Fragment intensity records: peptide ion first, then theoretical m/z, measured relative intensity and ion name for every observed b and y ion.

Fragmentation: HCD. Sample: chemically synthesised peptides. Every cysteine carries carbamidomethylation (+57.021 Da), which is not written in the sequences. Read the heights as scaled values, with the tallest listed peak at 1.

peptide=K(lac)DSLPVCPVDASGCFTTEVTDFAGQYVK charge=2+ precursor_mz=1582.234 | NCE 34
403.182 : 1.00 b3
316.150 : 0.51 b2
812.430 : 0.42 y7
594.325 : 0.41 y5
1028.505 : 0.39 y9
665.362 : 0.36 y6
1127.573 : 0.29 y10
927.457 : 0.27 y8
516.266 : 0.26 b4
712.388 : 0.25 b6
409.245 : 0.17 y3
1458.711 : 0.17 y13
1357.663 : 0.14 y12

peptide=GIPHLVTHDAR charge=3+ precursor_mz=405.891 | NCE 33
246.156 : 1.00 y2
698.358 : 0.78 y6
811.442 : 0.77 y7
599.290 : 0.55 y5
175.119 : 0.53 y1
474.754 : 0.35 y8++
361.183 : 0.32 y3
498.242 : 0.21 y4
300.148 : 0.17 y5++
249.625 : 0.16 y4++
349.683 : 0.09 y6++
171.113 : 0.07 b2
948.501 : 0.06 y8
523.281 : 0.06 y9++

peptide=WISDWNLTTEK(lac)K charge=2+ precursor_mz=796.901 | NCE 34
1293.632 : 1.00 y10
347.229 : 0.79 y2
678.367 : 0.61 y5
577.319 : 0.38 y4
791.451 : 0.34 y6
905.494 : 0.29 y7
147.113 : 0.27 y1
1091.573 : 0.26 y8
300.171 : 0.21 b2
476.271 : 0.21 y3
1206.600 : 0.16 y9
1406.716 : 0.11 y11
502.230 : 0.09 b4

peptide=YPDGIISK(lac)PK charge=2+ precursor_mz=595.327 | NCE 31
244.166 : 1.00 y2
513.795 : 0.48 y9++
531.314 : 0.43 y4
929.530 : 0.41 y8
644.398 : 0.34 y5
147.113 : 0.29 y1
261.123 : 0.12 b2
814.503 : 0.12 y7
444.282 : 0.07 y3
659.340 : 0.07 b6
376.150 : 0.05 b3
757.482 : 0.05 y6
433.172 : 0.05 b4
546.256 : 0.04 b5
322.703 : 0.04 y5++
1043.541 : 0.02 b9
1026.583 : 0.01 y9

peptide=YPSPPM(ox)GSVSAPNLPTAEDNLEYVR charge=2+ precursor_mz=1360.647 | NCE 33
1630.807 : 1.00 y14
1306.627 : 0.90 y11
793.420 : 0.74 y6
437.251 : 0.26 y3
1187.073 : 0.25 y22++
175.119 : 0.24 y1
1701.844 : 0.19 y15
261.123 : 0.18 b2
1788.876 : 0.17 y16
908.447 : 0.15 y7
1419.711 : 0.13 y12
1108.527 : 0.08 y9
1090.487 : 0.08 b11
1037.490 : 0.07 y8
566.293 : 0.07 y4
348.155 : 0.07 b3